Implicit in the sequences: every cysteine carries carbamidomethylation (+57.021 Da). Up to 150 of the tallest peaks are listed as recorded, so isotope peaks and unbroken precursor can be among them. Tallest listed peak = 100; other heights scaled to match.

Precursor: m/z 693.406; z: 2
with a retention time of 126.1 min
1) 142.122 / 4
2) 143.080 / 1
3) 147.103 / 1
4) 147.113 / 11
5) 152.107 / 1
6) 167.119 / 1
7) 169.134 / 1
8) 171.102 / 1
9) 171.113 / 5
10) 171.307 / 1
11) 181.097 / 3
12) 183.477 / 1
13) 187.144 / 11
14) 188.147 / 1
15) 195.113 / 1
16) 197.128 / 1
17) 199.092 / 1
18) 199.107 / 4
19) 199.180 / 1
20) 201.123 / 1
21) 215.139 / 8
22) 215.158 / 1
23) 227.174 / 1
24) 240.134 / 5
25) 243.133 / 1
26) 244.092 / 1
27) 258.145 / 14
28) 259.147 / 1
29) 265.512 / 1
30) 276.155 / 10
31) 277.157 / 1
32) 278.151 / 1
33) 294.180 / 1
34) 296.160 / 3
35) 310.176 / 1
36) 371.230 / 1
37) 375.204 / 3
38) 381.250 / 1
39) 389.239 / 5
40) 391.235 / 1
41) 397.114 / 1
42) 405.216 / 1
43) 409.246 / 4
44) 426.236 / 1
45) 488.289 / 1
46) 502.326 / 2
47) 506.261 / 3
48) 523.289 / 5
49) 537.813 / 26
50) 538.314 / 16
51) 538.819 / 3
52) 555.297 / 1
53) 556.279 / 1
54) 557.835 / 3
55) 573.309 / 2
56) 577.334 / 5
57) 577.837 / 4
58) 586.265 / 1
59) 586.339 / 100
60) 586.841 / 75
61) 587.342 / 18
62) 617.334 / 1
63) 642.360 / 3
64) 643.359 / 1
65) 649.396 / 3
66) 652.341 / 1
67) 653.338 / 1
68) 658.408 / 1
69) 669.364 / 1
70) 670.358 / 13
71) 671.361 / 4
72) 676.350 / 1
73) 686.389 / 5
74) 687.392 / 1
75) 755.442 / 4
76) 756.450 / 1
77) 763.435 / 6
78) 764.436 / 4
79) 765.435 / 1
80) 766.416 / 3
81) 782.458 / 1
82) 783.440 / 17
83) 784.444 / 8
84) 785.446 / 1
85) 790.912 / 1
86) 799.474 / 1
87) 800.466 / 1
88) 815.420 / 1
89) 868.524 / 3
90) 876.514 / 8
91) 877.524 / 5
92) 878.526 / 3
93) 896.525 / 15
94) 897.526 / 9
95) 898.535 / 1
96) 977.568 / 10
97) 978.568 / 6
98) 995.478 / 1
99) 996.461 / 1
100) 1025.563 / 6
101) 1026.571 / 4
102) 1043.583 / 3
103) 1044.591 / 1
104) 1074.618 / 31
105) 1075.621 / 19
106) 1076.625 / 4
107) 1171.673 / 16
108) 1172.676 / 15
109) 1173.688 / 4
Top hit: ITPPTLNFLIEK
Assignment confidence: near certain, 99%
Mods: none | Elemental formula: C66H108N14O18 | Calculated mass: 1384.7966 Da | Explained intensity: 81% | Bond coverage: 10 of 11 | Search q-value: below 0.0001 | Protein's organism: Bdellovibrio bacteriovorus | Observed mass: 1384.797 Da | Order taken from the database: I1-T2
What each peak is:
- 147.113: y1
- 167.119: internal PP-CO
- 171.113: internal TP-CO
- 181.097: internal TP-H2O
- 187.144: a2
- 188.147: a2 iso1
- 195.113: internal PP
- 197.128: b2-H2O
- 199.107: internal TP
- 199.180: internal LI-CO
- 215.139: b2
- 227.174: internal LI
- 243.133: internal IE
- 258.145: y2-H2O
- 259.147: y2-H2O iso1
- 276.155: y2
- 277.157: y2 iso1
- 278.151: internal TPP-H2O
- 294.180: b3-H2O
- 296.160: internal TPP
- 371.230: y3-H2O
- 375.204: internal LNF
- 381.250: a4
- 389.239: y3
- 391.235: b4-H2O
- 409.246: b4
- 426.236: internal PTLN
- 488.289: internal LNFL
- 502.326: y4
- 523.289: internal PPTLN
- 537.813: y9²⁺
- 538.314: y9²⁺ iso1
- 538.819: y9²⁺ iso2
- 577.334: y10-H2O²⁺
- 577.837: y10-H2O²⁺ iso1
- 586.339: y10²⁺
- 586.841: y10²⁺ iso1
- 587.342: y10²⁺ iso2
- 649.396: y5
- 670.358: internal PPTLNF
- 671.361: internal PPTLNF iso1
- 686.389: internal PTLNFL
- 687.392: internal PTLNFL iso1
- 763.435: y6
- 764.436: y6 iso1
- 765.435: y6 iso2
- 876.514: y7
- 877.524: y7 iso1
- 878.526: y7 iso2
- 977.568: y8
- 978.568: y8 iso1
- 1074.618: y9
- 1075.621: y9 iso1
- 1076.625: y9 iso2
- 1171.673: y10
- 1172.676: y10 iso1
- 1173.688: y10 iso2

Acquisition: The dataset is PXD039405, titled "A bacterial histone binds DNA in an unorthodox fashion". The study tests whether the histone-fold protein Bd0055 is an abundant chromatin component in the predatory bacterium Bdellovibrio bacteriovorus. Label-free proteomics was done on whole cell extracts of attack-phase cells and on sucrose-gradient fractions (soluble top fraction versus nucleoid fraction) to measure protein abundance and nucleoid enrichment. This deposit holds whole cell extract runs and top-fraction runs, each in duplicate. The sample: organism: Bdellovibrio bacteriovorus; material: cells; extract: whole cell extract; method: Q Exactive, HCD, 120 min gradient. Enzymatic digestion was performed using trypsin. Tandem mass spectra were obtained by HCD.